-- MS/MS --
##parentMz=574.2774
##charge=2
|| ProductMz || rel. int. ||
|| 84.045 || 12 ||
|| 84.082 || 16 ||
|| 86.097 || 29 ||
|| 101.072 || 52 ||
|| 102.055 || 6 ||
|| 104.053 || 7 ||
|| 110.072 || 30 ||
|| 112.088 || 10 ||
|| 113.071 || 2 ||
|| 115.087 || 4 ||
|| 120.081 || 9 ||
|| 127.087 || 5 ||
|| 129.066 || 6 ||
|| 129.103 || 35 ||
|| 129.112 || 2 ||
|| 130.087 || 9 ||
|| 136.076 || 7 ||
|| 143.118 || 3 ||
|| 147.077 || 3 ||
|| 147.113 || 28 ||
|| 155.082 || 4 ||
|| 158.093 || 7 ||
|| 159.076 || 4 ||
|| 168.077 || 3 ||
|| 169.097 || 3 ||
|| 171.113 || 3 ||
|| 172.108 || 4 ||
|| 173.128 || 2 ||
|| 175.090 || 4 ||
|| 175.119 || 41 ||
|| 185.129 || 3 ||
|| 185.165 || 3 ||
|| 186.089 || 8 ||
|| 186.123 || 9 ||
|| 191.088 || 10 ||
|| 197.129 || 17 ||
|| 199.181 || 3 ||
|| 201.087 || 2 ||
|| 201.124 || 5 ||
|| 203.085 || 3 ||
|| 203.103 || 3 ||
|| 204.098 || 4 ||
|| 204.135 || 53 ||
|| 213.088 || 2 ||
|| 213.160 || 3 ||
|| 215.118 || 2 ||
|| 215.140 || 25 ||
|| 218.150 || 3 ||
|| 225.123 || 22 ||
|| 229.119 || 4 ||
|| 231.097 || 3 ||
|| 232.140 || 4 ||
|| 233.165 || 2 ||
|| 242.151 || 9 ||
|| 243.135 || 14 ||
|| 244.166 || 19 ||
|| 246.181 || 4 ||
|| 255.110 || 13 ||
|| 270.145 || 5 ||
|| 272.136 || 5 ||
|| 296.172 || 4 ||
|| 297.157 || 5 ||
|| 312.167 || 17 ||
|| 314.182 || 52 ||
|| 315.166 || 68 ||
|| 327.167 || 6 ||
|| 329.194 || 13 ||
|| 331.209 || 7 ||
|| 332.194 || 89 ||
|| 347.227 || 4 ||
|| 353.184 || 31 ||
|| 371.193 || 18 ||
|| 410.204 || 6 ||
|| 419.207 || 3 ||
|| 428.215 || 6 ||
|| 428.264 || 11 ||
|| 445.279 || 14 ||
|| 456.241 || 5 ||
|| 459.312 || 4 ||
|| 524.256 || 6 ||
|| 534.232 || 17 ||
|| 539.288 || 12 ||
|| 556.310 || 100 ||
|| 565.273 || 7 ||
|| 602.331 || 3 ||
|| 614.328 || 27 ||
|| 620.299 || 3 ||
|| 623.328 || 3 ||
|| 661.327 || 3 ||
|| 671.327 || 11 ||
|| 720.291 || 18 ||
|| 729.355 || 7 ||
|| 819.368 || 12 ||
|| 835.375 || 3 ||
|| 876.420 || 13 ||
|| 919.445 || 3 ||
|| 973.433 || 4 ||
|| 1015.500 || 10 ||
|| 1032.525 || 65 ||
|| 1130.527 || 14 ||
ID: DRFDGEVPGR
Posterior probability: 0.99
Chemical formula: C48H74N16O17; Precursor error: -1.3 ppm; Explained intensity: 27%; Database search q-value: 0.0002; Source protein: Endonuclease III (pdg, A0ABY3Z225); Protein's organism: Streptomyces rimosus; Residues the ladder does not order: G5-E6
Fragment ions:
* 84.045 = imm E-H2O
* 102.055 = imm E
* 112.088 = imm R-NH3
* 120.081 = imm F
* 129.112 = imm R
* 158.093 = y(1)-NH3
* 175.119 = y(1)
* 215.118 = y(2)-NH3
* 232.140 = y(2)
* 255.110 = b(2)-NH3
* 272.136 = b(2)
* 312.167 = y(3)-NH3
* 329.194 = y(3)
* 419.207 = b(3)
* 428.264 = y(4)
* 534.232 = b(4)
* 539.288 = y(5)-H2O
* 565.273 = prec-H2O++
* 614.328 = y(6)
* 720.291 = b(6)
* 729.355 = y(7)
* 819.368 = b(7)
* 876.420 = y(8)
* 973.433 = b(9)
* 1015.500 = y(9)-NH3
* 1032.525 = y(9)

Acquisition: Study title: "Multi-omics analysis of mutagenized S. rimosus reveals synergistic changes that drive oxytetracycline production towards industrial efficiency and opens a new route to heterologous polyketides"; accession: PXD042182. Taxon: Streptomyces rimosus subsp. rimosus. Experimental condition: material: cells. The peptides result from digestion with trypsin. The instrument in this experiment was Q Exactive HF. Processing: isotope clusters collapsed and converted to charge 1; other peaks left as measured.